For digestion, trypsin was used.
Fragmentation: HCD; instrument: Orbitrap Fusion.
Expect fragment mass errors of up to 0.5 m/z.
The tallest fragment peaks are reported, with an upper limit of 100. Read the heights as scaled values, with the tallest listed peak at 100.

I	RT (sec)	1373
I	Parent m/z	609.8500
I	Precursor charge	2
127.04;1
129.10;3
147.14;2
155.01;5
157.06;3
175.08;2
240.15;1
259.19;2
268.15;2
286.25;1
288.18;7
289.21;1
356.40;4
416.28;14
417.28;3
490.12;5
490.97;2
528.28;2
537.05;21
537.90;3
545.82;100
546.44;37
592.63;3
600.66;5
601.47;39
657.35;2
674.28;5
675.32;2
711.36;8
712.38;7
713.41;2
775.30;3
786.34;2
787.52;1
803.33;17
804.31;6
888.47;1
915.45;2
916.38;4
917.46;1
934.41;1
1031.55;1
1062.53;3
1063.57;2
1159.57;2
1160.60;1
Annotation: y3 (416.28); y8 (1062.53); b6 (803.33); b7 (916.38); b8^2 (537.05); b6-NH3 (786.34); a6 (775.30); y3 isotope (417.28); b6 isotope (804.31); b7 isotope (917.46); y8 isotope (1063.57)
Ranking:
1. RFQLEELRK 98%
Mods: none
Elemental formula: C54H91N17O15
Calculated mass: 1217.6881 Da
Precursor error: -2.1 ppm
Intensity explained: 22%
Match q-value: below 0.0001
Protein match: Ataxin-2-like protein (Atxn2l, Q7TQH0)
Position in protein: 542-550
Organism: Mus musculus
Precursor neutral mass: 1217.685 Da
Residues whose order the peaks leave open: F2-E6